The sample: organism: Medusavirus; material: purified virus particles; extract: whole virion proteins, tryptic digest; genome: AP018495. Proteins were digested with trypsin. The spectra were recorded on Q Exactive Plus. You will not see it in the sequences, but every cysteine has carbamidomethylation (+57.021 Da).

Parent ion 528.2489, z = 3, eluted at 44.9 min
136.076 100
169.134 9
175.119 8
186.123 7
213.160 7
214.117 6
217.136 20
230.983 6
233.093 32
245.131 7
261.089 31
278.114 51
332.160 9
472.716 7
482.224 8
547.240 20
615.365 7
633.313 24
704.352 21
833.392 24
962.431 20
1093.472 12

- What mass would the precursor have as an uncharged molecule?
  1581.725 Da, found by subtracting 1.00728 from the m/z and multiplying the difference by 3.

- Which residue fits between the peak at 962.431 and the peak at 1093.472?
  The gap amounts to 131.041; the matching residue is methionine (M) at residue mass 131.040.

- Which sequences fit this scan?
  YNVLMEEAGHTYR [99%]

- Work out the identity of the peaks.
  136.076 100 Imm-Y
169.134 9 ?
175.119 8 y_1
186.123 7 internal NV-CO
213.160 7 internal VL
214.117 6 internal NV
217.136 20 internal LM-CO
230.983 6 ?
233.093 32 ?
245.131 7 internal LM
261.089 31 b_2-NH3
278.114 51 b_2
332.160 9 ?
472.716 7 y_8-H2O++
482.224 8 ?
547.240 20 y_9++
615.365 7 ?
633.313 24 y_5
704.352 21 y_6
833.392 24 y_7
962.431 20 y_8
1093.472 12 y_9

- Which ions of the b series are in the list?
  b2.

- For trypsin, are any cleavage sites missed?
  Missed sites: 0.

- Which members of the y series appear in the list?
  y1, y5, y6, y7, y8 and y9.

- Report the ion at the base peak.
  Assignment for m/z 136.076: Imm-Y, i.e. the immonium ion of tyrosine.